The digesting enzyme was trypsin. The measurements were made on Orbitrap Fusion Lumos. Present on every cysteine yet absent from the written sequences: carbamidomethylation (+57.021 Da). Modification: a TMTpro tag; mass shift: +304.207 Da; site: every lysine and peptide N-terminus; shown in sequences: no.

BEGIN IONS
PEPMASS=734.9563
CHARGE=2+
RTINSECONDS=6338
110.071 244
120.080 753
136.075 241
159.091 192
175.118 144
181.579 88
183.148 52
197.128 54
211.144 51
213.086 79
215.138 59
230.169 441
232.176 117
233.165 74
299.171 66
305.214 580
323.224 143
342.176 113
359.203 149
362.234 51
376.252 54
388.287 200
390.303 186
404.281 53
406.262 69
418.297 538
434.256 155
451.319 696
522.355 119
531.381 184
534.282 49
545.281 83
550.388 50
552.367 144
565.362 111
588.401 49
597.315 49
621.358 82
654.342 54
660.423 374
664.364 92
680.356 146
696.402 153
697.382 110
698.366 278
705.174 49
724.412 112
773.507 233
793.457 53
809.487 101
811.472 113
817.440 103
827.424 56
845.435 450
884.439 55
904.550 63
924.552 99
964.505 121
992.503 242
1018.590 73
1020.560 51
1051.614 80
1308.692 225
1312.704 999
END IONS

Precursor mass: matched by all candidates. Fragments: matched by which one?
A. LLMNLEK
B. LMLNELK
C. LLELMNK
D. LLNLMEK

C fits best. Matches (b and y ions) = 5 for A, 4 for B, 11 for C and 5 for D.

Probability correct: 99%
Ion assignments:
mz,ion
305.214,tag ion
390.303,a1
418.297,b1
451.319,y1
531.381,b2
565.362,y2
660.423,b3
696.402,y3
773.507,b4
809.487,y4
904.550,b5
1018.590,b6
1051.614,y6